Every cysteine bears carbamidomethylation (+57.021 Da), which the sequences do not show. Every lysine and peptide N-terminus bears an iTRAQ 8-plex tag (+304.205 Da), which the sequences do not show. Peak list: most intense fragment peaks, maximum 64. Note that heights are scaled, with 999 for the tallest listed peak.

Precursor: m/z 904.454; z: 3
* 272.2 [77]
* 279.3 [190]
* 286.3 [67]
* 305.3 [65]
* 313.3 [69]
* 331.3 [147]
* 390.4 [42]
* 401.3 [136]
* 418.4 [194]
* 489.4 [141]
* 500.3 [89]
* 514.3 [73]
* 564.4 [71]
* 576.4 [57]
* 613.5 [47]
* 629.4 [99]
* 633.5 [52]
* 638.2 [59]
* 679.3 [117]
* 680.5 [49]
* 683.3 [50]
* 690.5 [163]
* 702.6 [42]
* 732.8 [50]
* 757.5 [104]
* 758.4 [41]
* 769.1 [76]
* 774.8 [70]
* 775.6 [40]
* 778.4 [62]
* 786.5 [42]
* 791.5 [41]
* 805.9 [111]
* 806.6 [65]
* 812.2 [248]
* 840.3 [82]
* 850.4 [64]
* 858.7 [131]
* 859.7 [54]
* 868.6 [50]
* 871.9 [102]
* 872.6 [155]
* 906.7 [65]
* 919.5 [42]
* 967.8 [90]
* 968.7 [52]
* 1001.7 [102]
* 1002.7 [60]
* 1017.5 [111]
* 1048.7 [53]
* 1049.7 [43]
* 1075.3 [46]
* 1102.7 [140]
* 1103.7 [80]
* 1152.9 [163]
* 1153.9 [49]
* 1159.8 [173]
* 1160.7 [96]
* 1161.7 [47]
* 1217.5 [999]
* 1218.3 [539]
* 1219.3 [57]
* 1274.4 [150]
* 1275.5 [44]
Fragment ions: b20^2 at 1217.5, b1 at 418.4, y2 at 279.3, b10 at 1159.8, b5 at 690.5, b19^2 at 1152.9, b2 at 489.4, b9 at 1102.7, a7 at 858.7, y5 at 679.3, b8 at 1001.7, b10 13C at 1160.7, b16^2 at 967.8, b9 13C at 1103.7, y4 at 564.4, y6 at 778.4, b3 at 576.4, b4 at 633.5, b7-18 at 868.6, y5 13C at 680.5
Candidates, best first:
1) LASGGPVDTGPEYQQEVDRELF (confidence 0.99)
Matched intensity: 45%; Backbone bonds with an ion: 13 of 21; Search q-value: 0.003; Protein: ATP synthase peripheral stalk subunit F6, mitochondrial (Atp5pf, P21571); Specificity: one end was not made by the enzyme; Order taken from the database: P6-D8, P11-E16, L21-F22

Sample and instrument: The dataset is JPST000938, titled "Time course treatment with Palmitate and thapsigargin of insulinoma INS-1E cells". The biological material was derived from Rattus rattus. Sample details: material: INS-1E insulinoma cells; strain: INS-1E. The proteins had been digested by trypsin. Instrument = LTQ Orbitrap Velos; fragmentation = CID. MS2 resolution: low (0.5 m/z tolerance).